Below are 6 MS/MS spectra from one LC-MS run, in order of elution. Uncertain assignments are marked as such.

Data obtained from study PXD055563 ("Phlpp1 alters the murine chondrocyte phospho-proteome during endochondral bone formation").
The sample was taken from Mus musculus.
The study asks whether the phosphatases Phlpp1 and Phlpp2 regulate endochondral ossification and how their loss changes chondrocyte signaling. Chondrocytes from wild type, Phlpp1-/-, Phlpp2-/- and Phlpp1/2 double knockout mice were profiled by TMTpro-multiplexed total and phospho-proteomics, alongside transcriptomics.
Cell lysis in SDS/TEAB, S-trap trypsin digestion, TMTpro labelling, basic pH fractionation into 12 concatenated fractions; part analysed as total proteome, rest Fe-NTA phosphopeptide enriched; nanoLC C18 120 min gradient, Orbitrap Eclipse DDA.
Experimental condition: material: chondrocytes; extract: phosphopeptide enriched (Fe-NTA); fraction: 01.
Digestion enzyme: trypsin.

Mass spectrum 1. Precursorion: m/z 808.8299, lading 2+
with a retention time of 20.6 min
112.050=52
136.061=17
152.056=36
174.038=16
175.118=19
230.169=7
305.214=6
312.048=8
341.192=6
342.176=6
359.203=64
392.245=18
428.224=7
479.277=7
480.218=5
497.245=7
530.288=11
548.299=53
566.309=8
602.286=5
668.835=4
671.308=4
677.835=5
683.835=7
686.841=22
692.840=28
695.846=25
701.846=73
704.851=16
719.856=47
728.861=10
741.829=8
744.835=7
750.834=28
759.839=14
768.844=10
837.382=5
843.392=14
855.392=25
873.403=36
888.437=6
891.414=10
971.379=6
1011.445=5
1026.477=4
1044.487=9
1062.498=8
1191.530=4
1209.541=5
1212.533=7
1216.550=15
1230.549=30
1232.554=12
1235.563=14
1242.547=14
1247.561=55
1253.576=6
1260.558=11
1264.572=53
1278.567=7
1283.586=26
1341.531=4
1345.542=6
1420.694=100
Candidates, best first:
1. [TMTpro]-SSS[Phospho]PSSSSS[Phospho]PSR (90%)
Fragment annotation: 175.118 -> y1 | 359.203 -> y3 | 971.379 -> y9 | 392.245 -> b1 | 479.277 -> b2 | 341.192 -> y3-H2O | 342.176 -> y3-NH3 | 428.224 -> y4-H3PO4 | 602.286 -> y6-H3PO4 | 873.403 -> y9-H3PO4 | 548.299 -> b3-H3PO4 | 759.839 -> p-H3PO4^2+ | 305.214 -> cleaved tag

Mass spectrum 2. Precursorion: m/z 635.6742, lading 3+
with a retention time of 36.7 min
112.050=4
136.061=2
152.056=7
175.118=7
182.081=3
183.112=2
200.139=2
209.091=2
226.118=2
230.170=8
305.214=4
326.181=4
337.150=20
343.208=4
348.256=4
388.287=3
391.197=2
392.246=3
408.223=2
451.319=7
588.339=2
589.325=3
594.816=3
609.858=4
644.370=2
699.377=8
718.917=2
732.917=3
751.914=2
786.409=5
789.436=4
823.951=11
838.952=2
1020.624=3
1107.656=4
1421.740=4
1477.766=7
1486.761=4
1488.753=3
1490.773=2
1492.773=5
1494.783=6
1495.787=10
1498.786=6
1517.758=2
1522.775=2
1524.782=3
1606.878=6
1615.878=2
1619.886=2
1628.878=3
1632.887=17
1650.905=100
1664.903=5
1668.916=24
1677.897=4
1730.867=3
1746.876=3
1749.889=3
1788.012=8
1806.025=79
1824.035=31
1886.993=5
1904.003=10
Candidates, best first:
1. [TMTpro]-SQS[Phospho]K[TMTpro]SPTGTPAR (90%)
Fragment annotation: 175.118 -> y1 | 343.208 -> y3 | 699.377 -> y7 | 786.409 -> y8 | 609.858 -> y9^2+ | 392.246 -> b1 | 326.181 -> y3-NH3 | 644.370 -> y10-H3PO4^2+ | 589.325 -> b3-H3PO4 | 594.816 -> b5-H2O^2+ | 732.917 -> b9-H3PO4^2+ | 305.214 -> cleaved tag

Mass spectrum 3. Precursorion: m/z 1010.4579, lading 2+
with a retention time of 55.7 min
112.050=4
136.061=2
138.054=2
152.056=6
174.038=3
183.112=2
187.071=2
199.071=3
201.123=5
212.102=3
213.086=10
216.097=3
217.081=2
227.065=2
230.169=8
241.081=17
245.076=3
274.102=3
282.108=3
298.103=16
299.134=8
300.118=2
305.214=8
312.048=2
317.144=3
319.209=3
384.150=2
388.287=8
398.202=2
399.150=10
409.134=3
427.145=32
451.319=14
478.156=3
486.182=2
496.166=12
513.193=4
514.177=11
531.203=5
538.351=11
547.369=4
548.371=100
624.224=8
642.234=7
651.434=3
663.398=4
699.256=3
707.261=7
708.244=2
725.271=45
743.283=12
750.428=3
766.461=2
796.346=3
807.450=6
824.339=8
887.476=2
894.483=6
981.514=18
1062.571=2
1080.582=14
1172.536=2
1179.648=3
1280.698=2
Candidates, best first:
1. [Acetyl]-S[Phospho]EGESQTVVSSGSDPK[TMTpro] (99%)
Fragment annotation: 451.319 -> y1 | 548.371 -> y2 | 663.398 -> y3 | 750.428 -> y4 | 807.450 -> y5 | 894.483 -> y6 | 981.514 -> y7 | 1080.582 -> y8 | 1179.648 -> y9 | 1280.698 -> y10 | 1062.571 -> y8-H2O | 241.081 -> b2-H3PO4 | 298.103 -> b3-H3PO4 | 427.145 -> b4-H3PO4 | 514.177 -> b5-H3PO4 | 642.234 -> b6-H3PO4 | 743.283 -> b7-H3PO4 | 183.112 -> internal-TV-H2O | 187.071 -> internal-EG | 199.071 -> internal-ES-H2O | 201.123 -> internal-TV | 213.086 -> internal-DP | 216.097 -> internal-SQ | 217.081 -> internal-ES | 274.102 -> internal-GES | 282.108 -> internal-SDP-H2O | 299.134 -> internal-SQT-H2O | 300.118 -> internal-SDP | 317.144 -> internal-SQT | 305.214 -> cleaved tag

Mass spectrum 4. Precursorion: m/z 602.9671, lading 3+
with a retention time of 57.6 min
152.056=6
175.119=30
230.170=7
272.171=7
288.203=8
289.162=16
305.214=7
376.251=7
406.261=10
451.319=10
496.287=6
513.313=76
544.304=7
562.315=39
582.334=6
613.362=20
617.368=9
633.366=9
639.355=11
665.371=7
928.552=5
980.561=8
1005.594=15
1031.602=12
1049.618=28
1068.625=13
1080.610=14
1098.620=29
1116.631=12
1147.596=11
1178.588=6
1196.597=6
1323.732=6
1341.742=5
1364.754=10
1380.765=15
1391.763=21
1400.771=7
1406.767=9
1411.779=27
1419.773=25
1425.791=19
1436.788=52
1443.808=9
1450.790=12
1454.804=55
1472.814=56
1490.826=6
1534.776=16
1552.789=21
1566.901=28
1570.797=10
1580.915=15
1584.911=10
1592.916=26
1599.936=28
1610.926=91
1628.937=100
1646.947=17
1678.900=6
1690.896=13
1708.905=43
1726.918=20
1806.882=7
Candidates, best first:
1. [TMTpro]-TSS[Phospho]PLRTS[Phospho]PQLR (80%)
2. [TMTpro]-TS[Phospho]SPLRTS[Phospho]PQLR (15%)
Too few site-determining ions to place the modification firmly.
Fragment annotation (best match): 175.119 -> y1 | 288.203 -> y2 | 513.313 -> y4 | 1147.596 -> y9 | 406.261 -> b1 | 496.287 -> y4-NH3 | 582.334 -> y5-H3PO4 | 1049.618 -> y9-H3PO4 | 562.315 -> b3-H3PO4 | 928.552 -> b6-H3PO4 | 1196.597 -> b8-H3PO4 | 1806.882 -> p | 305.214 -> cleaved tag

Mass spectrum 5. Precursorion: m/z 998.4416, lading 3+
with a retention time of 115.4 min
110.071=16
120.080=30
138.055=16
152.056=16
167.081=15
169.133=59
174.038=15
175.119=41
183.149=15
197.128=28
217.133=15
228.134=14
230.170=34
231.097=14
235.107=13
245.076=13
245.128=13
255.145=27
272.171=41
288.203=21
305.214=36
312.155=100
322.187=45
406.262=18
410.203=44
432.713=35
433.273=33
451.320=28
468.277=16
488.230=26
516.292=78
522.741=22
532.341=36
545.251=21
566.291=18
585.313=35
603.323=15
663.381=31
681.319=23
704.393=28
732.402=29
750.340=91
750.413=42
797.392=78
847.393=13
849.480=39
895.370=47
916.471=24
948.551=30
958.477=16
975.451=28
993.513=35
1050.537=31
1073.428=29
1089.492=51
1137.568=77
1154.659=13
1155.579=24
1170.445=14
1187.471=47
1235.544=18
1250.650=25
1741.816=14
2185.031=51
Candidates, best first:
1. [TMTpro]-TC[Carbamidomethyl]DS[Phospho]PQNPVDFISGPVPDS[Phospho]PFPR (99%)
Fragment annotation: 175.119 -> y1 | 272.171 -> y2 | 516.292 -> y4 | 895.370 -> y7 | 1235.544 -> y11 | 406.262 -> b1 | 566.291 -> b2 | 681.319 -> b3 | 1073.428 -> b6 | 1187.471 -> b7 | 255.145 -> y2-NH3 | 585.313 -> y5-H3PO4 | 797.392 -> y7-H3PO4 | 993.513 -> y9-H3PO4 | 1050.537 -> y10-H3PO4 | 1137.568 -> y11-H3PO4 | 1250.650 -> y12-H3PO4 | 750.340 -> b4-H3PO4 | 847.393 -> b5-H3PO4 | 975.451 -> b6-H3PO4 | 1089.492 -> b7-H3PO4 | 1170.445 -> b7-NH3 | 169.133 -> internal-PV-CO | 197.128 -> internal-PV | 217.133 -> internal-PF-CO | 245.128 -> internal-PF | 312.155 -> internal-PVD | 120.080 -> immonium F | 305.214 -> cleaved tag

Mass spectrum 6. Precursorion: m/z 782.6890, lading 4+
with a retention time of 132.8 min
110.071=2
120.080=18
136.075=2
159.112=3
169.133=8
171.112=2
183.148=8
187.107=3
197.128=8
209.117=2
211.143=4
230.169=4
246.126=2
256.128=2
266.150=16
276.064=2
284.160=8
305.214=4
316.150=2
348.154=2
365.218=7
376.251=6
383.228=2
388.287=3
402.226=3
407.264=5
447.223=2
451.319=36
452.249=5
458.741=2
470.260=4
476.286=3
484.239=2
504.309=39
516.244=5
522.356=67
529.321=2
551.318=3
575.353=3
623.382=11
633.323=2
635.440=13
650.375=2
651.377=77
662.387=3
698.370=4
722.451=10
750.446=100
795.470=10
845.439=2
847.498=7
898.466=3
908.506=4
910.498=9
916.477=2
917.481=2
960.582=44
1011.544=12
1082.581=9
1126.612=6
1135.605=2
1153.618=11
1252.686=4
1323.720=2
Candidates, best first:
1. [TMTpro]-AQFVPLPVSVSVEFAVAATDC[Carbamidomethyl]IAK[TMTpro] (99%)
Fragment annotation: 451.319 -> y1 | 522.356 -> y2 | 635.440 -> y3 | 795.470 -> y4 | 910.498 -> y5 | 1011.544 -> y6 | 1082.581 -> y7 | 1153.618 -> y8 | 1252.686 -> y9 | 1323.720 -> y10 | 376.251 -> b1 | 504.309 -> b2 | 651.377 -> b3 | 750.446 -> b4 | 847.498 -> b5 | 960.582 -> b6 | 1135.605 -> y8-H2O | 623.382 -> a3 | 722.451 -> a4 | 159.112 -> internal-VS-CO | 169.133 -> internal-VP-CO | 171.112 -> internal-AV | 183.148 -> internal-PL-CO | 187.107 -> internal-VS | 197.128 -> internal-VP | 211.143 -> internal-PL | 266.150 -> internal-PVS-H2O | 276.064 -> internal-DC[Carbamidomethyl] | 284.160 -> internal-PVS | 316.150 -> internal-SVE | 348.154 -> internal-EFA | 383.228 -> internal-PVSV | 407.264 -> internal-VPLP | 447.223 -> internal-VEFA | 470.260 -> internal-PVSVS | 120.080 -> immonium F | 305.214 -> cleaved tag